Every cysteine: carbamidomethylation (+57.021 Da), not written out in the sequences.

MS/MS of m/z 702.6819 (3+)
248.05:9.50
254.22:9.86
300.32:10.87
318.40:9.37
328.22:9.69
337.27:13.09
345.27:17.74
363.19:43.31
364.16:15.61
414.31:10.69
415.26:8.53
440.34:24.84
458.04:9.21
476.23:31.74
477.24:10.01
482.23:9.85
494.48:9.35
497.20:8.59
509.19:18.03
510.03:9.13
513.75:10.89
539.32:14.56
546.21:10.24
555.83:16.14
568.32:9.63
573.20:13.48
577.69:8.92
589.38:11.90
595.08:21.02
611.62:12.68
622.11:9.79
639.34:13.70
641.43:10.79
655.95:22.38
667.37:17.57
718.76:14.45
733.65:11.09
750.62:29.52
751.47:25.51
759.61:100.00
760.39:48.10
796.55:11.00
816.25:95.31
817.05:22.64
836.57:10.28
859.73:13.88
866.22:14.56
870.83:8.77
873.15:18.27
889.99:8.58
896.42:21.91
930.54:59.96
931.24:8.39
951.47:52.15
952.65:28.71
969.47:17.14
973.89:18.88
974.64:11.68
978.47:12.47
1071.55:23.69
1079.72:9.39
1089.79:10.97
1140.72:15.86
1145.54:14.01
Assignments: y4 at 509.19, y7 at 836.57, y8 at 951.47, y9 at 1079.72, y13(2+) at 759.61, y14(2+) at 816.25, y17(2+) at 973.89, b2 at 248.05, b3 at 363.19, b4 at 476.23, b5 at 589.38, b8-H2O at 896.42, b4 isotope at 477.24, y8 isotope at 952.65
Call: CSDLLNPNLKDTIICAMK (firm)
Modifications: only the fixed ones
Elemental formula: C88H152N24O29S3
Calculated monoisotopic mass: 2105.0319 Da
Matched intensity: 37%
Cleavages seen: 9 of 17
Precursor neutral mass: 2105.024 Da
Termini: one end was not made by the enzyme

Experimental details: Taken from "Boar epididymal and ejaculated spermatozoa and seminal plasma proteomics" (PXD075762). The biological material was derived from Sus scrofa domesticus. The study characterises the proteomes of boar epididymal spermatozoa, ejaculated spermatozoa and seminal plasma to identify seminal plasma proteins bound to ejaculated sperm. Pooled samples from several boars were separated by SDS-PAGE into 20 gel bands each, and each band was analysed by nanoLC-MS/MS, in technical triplicate for the sperm samples. Sample conditions: strain: Pietrain; material: epididymal spermatozoa; health: mature fertile; fraction: gel band 18; extract: SDS extraction, SDS-PAGE in-gel tryptic digest. Proteins were cut into peptides with trypsin. The mass spectrometer used was LTQ Orbitrap Velos, with CID as the fragmentation method. Low-resolution MS/MS; allow 0.5 m/z on fragment masses.